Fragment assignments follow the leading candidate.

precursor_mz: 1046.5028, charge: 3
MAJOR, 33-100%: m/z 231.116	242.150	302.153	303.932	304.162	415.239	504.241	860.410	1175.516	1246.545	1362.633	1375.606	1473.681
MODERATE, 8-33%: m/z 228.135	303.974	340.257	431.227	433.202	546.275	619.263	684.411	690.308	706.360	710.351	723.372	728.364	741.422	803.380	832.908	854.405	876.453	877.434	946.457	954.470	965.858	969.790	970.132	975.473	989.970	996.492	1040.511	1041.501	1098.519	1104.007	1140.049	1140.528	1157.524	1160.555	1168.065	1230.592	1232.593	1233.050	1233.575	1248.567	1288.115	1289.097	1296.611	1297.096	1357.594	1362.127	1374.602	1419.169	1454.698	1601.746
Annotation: 304.162 is y2, 433.202 is y3, 504.241 is y4, 619.263 is y5, 690.308 is y6, 860.410 is y8, 1175.516 is y11, 1246.545 is y12, 1374.602 is y13, 1473.681 is y14, 1601.746 is y15, 1104.007 is y20++, 1232.593 is y22++, 1296.611 is y23++, 1362.127 is y24++, 969.790 is y26+++, 231.116 is b2, 302.153 is b3, 415.239 is b4, 546.275 is b5, 803.380 is b7, 832.908 is b14++, 946.457 is b16++, 1168.065 is b21++, 1157.524 is y11-H2O, 1357.594 is y13-NH3, 1288.115 is y23-NH3++, 1040.511 is p-H2O+++, 228.135 is int(QV), 242.150 is int(LQ), 970.132 is y26+++ 13C, 1362.633 is y24++ 13C, 1375.606 is y13 13C
Rank 1: MVALMQEKNDLQLQVQAEADGLADAEER and a sodium ion in place of a proton (+21.982 Da), position not fixed by the fragments (0.90)
From protein: Myosin-4 (Myh4, Q5SX39); Position in protein: 881-908; Protein's organism: Mus musculus

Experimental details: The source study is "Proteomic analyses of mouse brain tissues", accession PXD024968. The sample is from Mus musculus. Digest: trypsin. The spectra come from Q Exactive HF, and fragmentation was by HCD.